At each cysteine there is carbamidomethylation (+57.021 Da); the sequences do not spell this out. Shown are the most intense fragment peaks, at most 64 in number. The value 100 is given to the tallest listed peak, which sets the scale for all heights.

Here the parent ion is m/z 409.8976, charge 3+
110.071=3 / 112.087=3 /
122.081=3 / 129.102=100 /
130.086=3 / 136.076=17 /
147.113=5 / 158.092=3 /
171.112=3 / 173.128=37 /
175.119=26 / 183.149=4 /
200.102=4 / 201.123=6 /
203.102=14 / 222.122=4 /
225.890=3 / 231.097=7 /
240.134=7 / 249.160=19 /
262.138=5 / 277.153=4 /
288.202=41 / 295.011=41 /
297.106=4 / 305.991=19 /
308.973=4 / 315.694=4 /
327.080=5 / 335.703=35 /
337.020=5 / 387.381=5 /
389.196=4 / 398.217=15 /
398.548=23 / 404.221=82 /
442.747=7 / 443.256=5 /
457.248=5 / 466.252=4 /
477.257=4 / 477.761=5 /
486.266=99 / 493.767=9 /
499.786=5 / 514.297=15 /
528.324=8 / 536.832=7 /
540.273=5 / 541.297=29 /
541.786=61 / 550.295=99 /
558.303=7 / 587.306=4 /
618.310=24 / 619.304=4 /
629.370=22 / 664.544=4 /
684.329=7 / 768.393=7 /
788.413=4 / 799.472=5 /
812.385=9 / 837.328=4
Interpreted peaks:
  112.09 immonium R-NH3
  158.09 y1-NH3
  175.12 y1
  240.13 b2-NH3
  288.20 y2
  335.70 y5²⁺
  404.22 precursor-NH3³⁺
  442.75 y7²⁺
  443.26 b4
  477.26 y8-H2O²⁺
  477.76 y8-H2O²⁺ iso1
  486.27 y8²⁺
  514.30 y4
  540.27 b5-H2O
  541.79 y9-NH3²⁺
  550.30 y9²⁺
  768.39 y6-NH3
Peptide: KQSVDRPELR (confident)
Modified residues: none
Molecular formula: C51H90N18O17
Precursor mass error: -1.8 ppm
Backbone bonds with an ion: 8 of 9
Stretches of unproven order: P7-E8

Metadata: In terms of species, the sample is from Homo sapiens. The method of fragmentation was HCD.